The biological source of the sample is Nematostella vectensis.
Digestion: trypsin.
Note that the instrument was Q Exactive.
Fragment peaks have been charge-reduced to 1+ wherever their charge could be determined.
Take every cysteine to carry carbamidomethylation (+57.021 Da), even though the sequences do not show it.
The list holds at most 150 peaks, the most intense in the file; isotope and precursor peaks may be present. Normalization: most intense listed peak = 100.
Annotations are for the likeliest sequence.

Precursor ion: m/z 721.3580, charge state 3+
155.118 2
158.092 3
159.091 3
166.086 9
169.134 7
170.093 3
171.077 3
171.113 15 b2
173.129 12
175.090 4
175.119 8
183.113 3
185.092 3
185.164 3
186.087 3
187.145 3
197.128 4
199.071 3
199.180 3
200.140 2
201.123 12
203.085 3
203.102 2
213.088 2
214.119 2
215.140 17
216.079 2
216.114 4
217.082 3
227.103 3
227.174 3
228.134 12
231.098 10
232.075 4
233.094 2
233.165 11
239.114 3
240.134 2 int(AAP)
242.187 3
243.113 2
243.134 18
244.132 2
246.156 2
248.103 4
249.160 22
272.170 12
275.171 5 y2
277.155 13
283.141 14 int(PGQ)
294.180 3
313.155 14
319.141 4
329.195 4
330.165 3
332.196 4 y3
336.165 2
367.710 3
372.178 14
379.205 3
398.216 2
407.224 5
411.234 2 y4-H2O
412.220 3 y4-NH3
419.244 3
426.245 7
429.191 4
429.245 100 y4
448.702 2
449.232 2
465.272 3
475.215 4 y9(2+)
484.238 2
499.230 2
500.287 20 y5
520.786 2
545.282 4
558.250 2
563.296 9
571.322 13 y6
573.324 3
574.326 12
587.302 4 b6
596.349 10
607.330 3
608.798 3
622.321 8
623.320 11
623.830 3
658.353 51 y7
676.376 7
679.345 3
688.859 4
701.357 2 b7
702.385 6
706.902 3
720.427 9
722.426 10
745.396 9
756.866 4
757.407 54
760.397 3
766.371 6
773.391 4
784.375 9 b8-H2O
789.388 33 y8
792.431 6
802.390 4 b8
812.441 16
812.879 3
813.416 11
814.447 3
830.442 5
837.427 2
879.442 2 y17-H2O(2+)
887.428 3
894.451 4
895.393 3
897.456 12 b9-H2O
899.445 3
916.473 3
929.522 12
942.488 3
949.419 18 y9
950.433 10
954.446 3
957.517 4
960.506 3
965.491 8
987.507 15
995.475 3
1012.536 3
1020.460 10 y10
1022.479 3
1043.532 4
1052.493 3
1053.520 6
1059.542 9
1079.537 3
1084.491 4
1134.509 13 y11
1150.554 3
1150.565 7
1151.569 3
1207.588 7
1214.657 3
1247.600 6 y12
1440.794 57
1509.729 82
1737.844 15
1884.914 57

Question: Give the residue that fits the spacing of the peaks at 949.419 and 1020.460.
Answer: The residue mass of alanine (A) is 71.037, which matches the gap of 71.041.

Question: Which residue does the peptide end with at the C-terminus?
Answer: K (lysine).

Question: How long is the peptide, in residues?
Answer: The peptide has 21 residues.

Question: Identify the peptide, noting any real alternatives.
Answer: AVTDSINTLLNACMSAAPGQK, high, 99%

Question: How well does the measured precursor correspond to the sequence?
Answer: Theoretical m/z 721.3575; mass error +0.7 ppm.